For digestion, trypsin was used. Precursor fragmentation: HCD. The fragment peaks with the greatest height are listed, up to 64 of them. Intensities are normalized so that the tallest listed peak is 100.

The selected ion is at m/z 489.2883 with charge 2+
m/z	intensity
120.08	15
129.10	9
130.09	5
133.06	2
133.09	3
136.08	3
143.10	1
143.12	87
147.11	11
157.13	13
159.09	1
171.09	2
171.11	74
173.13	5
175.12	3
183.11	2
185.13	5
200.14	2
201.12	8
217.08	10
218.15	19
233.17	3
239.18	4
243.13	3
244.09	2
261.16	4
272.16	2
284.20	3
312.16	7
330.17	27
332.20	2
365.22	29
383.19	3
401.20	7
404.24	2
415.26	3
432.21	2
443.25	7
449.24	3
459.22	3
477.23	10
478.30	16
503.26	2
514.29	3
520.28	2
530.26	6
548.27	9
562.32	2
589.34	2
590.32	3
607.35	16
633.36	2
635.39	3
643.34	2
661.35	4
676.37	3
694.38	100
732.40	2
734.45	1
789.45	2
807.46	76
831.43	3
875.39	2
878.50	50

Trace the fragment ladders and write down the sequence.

The precursor, m/z 489.2883 with charge state 2+, has neutral mass 976.562 Da.

y series | from C-terminus | start H2O + H+ (19.018):
y1 147.11: +128.09 = K
y2 218.15: +71.04 = A
y3 365.22: +147.07 = F
y4 478.30: +113.08 = L/I
y5 607.35: +129.05 = E
y6 694.38: +87.03 = S
y7 807.46: +113.08 = L/I
y8 878.50: +71.04 = A
What is left from the last y ion to MH+: 99.07 = V

Starting from a proton (1.007), the b series reads from the N-terminus:
b2 171.11: +170.10 = possibly A + V, or G + L/I
b3 284.20: +113.09 = L/I

Matched peptide: VAISELFAK. Calculated mass: 976.559 Da. The masses do not tell L from I, so that choice is not read from the ladders.

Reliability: 0.99
Matched peaks:
120.08: imm(F)
129.10: y1-H2O
130.09: y1-NH3
143.12: a2
147.11: y1
157.13: int. AI-CO
171.11: b2
185.13: int. AI
200.14: y2-H2O
201.12: y2-NH3
217.08: int. SE
218.15: y2
233.17: int. LF-CO
243.13: int. EL
261.16: int. LF
272.16: int. AIS
284.20: b3
312.16: int. ISE-H2O
330.17: int. ISE
332.20: int. LFA
365.22: y3
401.20: int. AISE
404.24: y7(2+)
443.25: int. ISEL
477.23: int. SELF
478.30: y4
589.34: y5-H2O
590.32: y5-NH3
607.35: y5
676.37: y6-H2O
694.38: y6
789.45: y7-H2O
807.46: y7
878.50: y8